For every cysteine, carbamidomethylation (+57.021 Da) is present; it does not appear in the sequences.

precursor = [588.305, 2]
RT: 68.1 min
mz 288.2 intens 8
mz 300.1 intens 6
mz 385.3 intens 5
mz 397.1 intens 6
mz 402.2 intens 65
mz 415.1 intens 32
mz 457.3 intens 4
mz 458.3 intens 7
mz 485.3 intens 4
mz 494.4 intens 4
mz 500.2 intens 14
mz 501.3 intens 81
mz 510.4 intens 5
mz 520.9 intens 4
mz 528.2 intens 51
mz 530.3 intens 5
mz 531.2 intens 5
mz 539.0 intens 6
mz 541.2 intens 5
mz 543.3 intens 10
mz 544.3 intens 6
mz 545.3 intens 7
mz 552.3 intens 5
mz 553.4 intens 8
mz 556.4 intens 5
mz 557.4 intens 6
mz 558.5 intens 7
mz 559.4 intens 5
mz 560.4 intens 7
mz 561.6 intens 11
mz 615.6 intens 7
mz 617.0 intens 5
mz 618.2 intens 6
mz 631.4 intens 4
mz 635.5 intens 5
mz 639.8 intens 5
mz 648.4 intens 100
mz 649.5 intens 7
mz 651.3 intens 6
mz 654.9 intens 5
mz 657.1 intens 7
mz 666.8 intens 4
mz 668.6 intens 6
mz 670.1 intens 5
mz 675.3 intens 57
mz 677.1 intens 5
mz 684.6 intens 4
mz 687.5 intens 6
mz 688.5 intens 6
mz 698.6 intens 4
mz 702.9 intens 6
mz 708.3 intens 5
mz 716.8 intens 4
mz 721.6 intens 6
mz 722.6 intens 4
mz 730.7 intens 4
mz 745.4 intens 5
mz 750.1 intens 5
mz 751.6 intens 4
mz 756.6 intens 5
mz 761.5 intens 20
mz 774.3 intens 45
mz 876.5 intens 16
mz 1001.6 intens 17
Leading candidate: [Formyl]-AAEDLFVNIR
Probability: 90%
Modified residues: formylation on the N-terminus | Formula: C52H82N14O17 | Calculated mass: 1174.5982 Da | Cleavages seen: 7 of 9 | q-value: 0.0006 | Precursor neutral mass: 1174.595 Da | Order not fixed by the main ion series: A1-E3
Fragment annotation:
mz,ion
288.2,y2+
402.2,y3+
501.3,y4+
648.4,y5+
761.5,y6+
876.5,y7+
300.1,b3+
415.1,b4+
528.2,b5+
675.3,b6+
774.3,b7+
1001.6,b9+
385.3,y3-NH3+
631.4,y5-NH3+
397.1,b4-H2O+
500.2,a5+
649.5,y5+ isotope

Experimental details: The study covers Mus musculus and Rattus norvegicus. Recorded for this sample: material: brain membrane fraction; treatment: affinity purification with anti-RTN4R; method: Orbitrap Elite, CID top10. The sample was digested using trypsin. MS2 resolution: low (0.5 m/z tolerance).